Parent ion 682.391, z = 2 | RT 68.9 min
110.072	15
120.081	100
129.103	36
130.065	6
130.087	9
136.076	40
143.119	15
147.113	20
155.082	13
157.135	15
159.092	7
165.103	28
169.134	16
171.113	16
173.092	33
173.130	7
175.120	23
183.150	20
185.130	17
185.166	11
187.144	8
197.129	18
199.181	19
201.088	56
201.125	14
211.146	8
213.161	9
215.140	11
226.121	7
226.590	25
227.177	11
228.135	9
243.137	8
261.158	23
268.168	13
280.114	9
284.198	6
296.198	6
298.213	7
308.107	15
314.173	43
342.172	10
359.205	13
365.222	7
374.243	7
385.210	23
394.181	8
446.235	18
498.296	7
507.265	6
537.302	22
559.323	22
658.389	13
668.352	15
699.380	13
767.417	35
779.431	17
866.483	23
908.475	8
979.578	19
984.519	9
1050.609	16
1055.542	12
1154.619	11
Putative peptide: AELALVVMYLNK
Estimated confidence: secure, 99%
Molecular formula: C63H106N14O17S | Monoisotopic mass: 1362.7581 Da | Precursor neutral mass: 1362.767 Da
Marked peaks: [(129.10, "y1-H2O"), (130.09, "y1-NH3"), (136.08, "immonium Y"), (147.11, "y1"), (173.09, "a2"), (201.09, "b2"), (261.16, "y2"), (284.20, "int(ALV)"), (298.21, "int(LAL)"), (314.17, "b3"), (374.24, "y3"), (385.21, "b4"), (394.18, "int(VMY)"), (498.30, "b5"), (507.27, "int(VMYL)"), (537.30, "y4"), (668.35, "y5"), (767.42, "y6"), (866.48, "y7"), (979.58, "y8"), (1050.61, "y9")]

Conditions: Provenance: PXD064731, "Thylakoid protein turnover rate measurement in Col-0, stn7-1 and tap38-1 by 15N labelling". The sample was sourced from Arabidopsis thaliana. Sample conditions: strain: Col-0; genotype: wild type; treatment: 15N metabolic labelling. Protease for the digest: trypsin. How were the spectra acquired? On Orbitrap Exploris 240, using HCD.